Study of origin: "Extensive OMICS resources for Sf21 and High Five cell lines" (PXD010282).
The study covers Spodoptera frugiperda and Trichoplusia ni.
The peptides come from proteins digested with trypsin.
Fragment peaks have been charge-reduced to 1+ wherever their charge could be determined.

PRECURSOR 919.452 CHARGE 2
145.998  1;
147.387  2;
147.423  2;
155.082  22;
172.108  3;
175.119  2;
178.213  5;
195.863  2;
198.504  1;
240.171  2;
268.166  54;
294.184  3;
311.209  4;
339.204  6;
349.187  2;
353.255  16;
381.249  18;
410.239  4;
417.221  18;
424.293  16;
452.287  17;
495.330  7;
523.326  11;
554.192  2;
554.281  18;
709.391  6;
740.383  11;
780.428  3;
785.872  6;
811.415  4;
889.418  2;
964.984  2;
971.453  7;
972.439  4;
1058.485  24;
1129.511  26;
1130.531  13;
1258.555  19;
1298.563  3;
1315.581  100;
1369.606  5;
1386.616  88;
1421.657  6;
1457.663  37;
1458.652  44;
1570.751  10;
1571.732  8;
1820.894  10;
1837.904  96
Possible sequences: {"PGLLAAGEASC(cam)ASVHGANR": 0.99}
PTMs: carbamidomethylation on C11
Share of listed intensity explained: 84%
Cleavages seen: 14 of 18
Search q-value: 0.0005
Observed mass: 1836.889 Da
Specificity: one end was not made by the enzyme
Order not shown by the fragments: P1-G2, S13-V14, G16-N18
Explained peaks: 155.082: b2, 175.119: y1, 240.171: a3, 268.166: b3, 353.255: a4, 381.249: b4, 417.221: y4, 424.293: a5, 452.287: b5, 495.330: a6, 523.326: b6, 554.281: y5, 709.391: b8, 740.383: y7, 780.428: b9, 785.872: y16^2+, 811.415: y8, 971.453: y9, 1058.485: y10, 1129.511: y11, 1258.555: y12, 1298.563: y13-NH3, 1315.581: y13, 1369.606: y14-NH3, 1386.616: y14, 1457.663: y15, 1570.751: y16, 1837.904: precursor